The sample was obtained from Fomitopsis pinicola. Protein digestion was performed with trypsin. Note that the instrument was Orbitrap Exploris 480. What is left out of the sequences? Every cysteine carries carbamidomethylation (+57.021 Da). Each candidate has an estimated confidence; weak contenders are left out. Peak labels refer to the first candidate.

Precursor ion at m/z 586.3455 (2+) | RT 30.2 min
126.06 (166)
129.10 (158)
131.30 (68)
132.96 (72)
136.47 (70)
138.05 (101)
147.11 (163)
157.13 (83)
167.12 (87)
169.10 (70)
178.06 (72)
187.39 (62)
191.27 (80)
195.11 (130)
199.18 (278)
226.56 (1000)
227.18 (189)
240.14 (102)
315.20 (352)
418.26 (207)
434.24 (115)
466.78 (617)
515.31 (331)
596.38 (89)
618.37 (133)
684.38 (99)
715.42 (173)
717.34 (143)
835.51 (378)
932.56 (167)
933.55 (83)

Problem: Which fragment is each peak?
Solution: y1 147.11; y3 315.20; y6 596.38; y9 835.51; y9++ 418.26; y10 932.56; y10++ 466.78; y11++ 515.31; b3 240.14; b5 434.24; y1-H2O 129.10; int. PP-CO 167.12; int. AP 169.10; int. PP 195.11

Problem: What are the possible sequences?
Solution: AAPPPAAPAIPAK, 99%

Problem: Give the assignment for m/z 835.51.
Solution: At m/z 835.51: y9, corresponding to the last 9 residues (PAAPAIPAK), charge 1+.

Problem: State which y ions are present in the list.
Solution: y1, y3, y6, y9, y10 and y11.

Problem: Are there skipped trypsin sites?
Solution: Count: 0.